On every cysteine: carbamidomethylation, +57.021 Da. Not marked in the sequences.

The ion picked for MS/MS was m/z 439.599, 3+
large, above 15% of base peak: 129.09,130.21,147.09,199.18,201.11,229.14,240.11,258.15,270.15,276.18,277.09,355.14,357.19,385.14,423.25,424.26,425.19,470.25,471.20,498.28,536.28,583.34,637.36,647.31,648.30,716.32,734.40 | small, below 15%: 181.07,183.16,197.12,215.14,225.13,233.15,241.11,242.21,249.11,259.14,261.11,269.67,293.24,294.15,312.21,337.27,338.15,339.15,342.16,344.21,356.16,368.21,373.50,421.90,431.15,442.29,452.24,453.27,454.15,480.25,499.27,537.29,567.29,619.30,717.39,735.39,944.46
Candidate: LKLDLPTLFEK, very high
Modified residues: none
Share of listed intensity explained: 43%
Backbone bonds with an ion: 8 of 10
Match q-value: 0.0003
Protein's organism: Trichodesmium erythraeum
Ion assignments:
129.09 → y1-H2O
147.09 → y1
225.13 → b2-NH3
242.21 → b2
258.15 → y2-H2O
276.18 → y2
337.27 → b3-H2O
423.25 → y3
442.29 → a4
452.24 → b4-H2O
453.27 → b4-NH3
470.25 → b4
536.28 → y4
537.29 → y4 isotope
583.34 → b5
619.30 → y5-H2O
637.36 → y5
734.40 → y6
944.46 → y8-H2O

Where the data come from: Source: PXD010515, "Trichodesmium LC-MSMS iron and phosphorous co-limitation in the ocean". Sample: Trichodesmium erythraeum IMS101. Conditions of this sample: strain: IMS101. The digestion used trypsin. Instrument for these spectra: Orbitrap Fusion. Fragment m/z values are accurate only to about 0.5.